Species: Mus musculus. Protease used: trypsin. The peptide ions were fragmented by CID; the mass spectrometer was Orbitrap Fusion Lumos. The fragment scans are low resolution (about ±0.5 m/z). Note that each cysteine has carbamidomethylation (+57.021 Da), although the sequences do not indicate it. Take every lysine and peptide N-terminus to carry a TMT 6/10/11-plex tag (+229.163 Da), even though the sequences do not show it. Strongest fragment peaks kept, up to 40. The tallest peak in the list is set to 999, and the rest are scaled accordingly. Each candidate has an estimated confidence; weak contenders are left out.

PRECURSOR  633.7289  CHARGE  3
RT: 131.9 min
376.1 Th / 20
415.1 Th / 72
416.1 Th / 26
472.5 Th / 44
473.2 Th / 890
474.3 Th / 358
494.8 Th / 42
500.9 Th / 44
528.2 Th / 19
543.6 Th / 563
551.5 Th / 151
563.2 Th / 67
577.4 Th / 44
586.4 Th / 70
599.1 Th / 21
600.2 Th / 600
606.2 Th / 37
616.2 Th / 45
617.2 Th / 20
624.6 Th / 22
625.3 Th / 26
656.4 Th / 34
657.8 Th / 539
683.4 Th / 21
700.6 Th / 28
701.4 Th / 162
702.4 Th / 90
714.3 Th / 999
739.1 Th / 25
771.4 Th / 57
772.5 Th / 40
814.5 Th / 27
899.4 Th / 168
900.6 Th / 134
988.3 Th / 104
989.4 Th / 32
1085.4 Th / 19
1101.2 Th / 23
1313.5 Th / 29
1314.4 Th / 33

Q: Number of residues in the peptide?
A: The peptide has 12 residues.

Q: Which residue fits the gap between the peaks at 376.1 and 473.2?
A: The peaks are 97.1 apart, matching proline (P) with residue mass 97.1.

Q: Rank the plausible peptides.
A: ITTLLQWLDLPK
Match confidence: 0.99
Competing matches: n/a

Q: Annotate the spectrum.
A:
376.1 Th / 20 y1
415.1 Th / 72 unassigned
416.1 Th / 26 unassigned
472.5 Th / 44 unassigned
473.2 Th / 890 y2
474.3 Th / 358 y2 13C
494.8 Th / 42 unassigned
500.9 Th / 44 y6^2
528.2 Th / 19 unassigned
543.6 Th / 563 b7^2
551.5 Th / 151 unassigned
563.2 Th / 67 unassigned
577.4 Th / 44 unassigned
586.4 Th / 70 y3
599.1 Th / 21 unassigned
600.2 Th / 600 b8^2
606.2 Th / 37 unassigned
616.2 Th / 45 unassigned
617.2 Th / 20 unassigned
624.6 Th / 22 unassigned
625.3 Th / 26 unassigned
656.4 Th / 34 unassigned
657.8 Th / 539 b9^2
683.4 Th / 21 unassigned
700.6 Th / 28 unassigned
701.4 Th / 162 y4
702.4 Th / 90 y4 13C
714.3 Th / 999 b10^2
739.1 Th / 25 unassigned
771.4 Th / 57 b5
772.5 Th / 40 unassigned
814.5 Th / 27 y5
899.4 Th / 168 b6
900.6 Th / 134 unassigned
988.3 Th / 104 unassigned
989.4 Th / 32 unassigned
1085.4 Th / 19 b7
1101.2 Th / 23 unassigned
1313.5 Th / 29 b9
1314.4 Th / 33 unassigned

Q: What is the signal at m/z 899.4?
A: The m/z 899.4 peak is b6, meaning the first 6 residues (ITTLLQ), charge 1+.